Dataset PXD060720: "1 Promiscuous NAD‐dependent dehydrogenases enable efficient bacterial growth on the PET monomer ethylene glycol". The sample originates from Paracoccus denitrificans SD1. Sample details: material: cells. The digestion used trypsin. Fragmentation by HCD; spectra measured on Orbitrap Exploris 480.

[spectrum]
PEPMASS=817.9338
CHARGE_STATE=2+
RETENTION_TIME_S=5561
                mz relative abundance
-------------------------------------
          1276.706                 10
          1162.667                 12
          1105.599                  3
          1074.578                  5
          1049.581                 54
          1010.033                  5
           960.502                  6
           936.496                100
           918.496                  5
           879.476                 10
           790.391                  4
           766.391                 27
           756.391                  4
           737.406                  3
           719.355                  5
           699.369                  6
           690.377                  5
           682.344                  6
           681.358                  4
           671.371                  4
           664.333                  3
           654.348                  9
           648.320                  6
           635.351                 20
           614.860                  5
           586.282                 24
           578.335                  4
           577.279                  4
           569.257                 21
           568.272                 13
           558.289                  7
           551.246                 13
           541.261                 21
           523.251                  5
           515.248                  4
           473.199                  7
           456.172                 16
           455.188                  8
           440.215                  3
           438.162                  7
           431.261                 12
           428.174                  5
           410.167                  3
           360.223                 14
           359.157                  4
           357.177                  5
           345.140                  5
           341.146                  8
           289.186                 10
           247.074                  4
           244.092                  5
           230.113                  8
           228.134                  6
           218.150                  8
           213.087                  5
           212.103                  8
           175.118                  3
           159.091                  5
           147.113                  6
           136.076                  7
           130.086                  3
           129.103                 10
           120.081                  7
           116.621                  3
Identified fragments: y1 +K 147.113, y2 +A 218.150, y3 +A 289.186, y4 +A 360.223, y5 +A 431.261, y6 +F 578.335, y7 +G 635.351, y8 +M 766.391, y9 +I 879.476, y10 +G 936.496, y11 +I 1049.581, y12 +L 1162.667, y13 +N 1276.706, b3 +AGT 230.113, b4 +E 359.157, b5 +N 473.199, b6 +L 586.282, b7 +I 699.369, b8 +G 756.391, y1-H2O 129.103, y1-NH3 130.086, b3-H2O 212.103, b4-H2O 341.146, b5-H2O 455.188, b5-NH3 456.172, b6-H2O 568.272, b6-NH3 569.257, b7-H2O 681.358, b7-NH3 682.344, a6 558.289, a7 671.371, int NL 228.134, int EN 244.092, int TEN 345.140, int ENL 357.177, F immonium 120.081
Ranking: {"AGTENLIGIMGFAAAAK": "very strong"}
PTMs: none; Precursor mass error: +2.0 ppm; Share of listed intensity explained: 75%; Bond coverage: 14 of 16; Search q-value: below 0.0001; Source protein: Cysteine desulfurase (Pden_3963, A1B935); Taxon: Paracoccus denitrificans; Observed mass: 1633.853 Da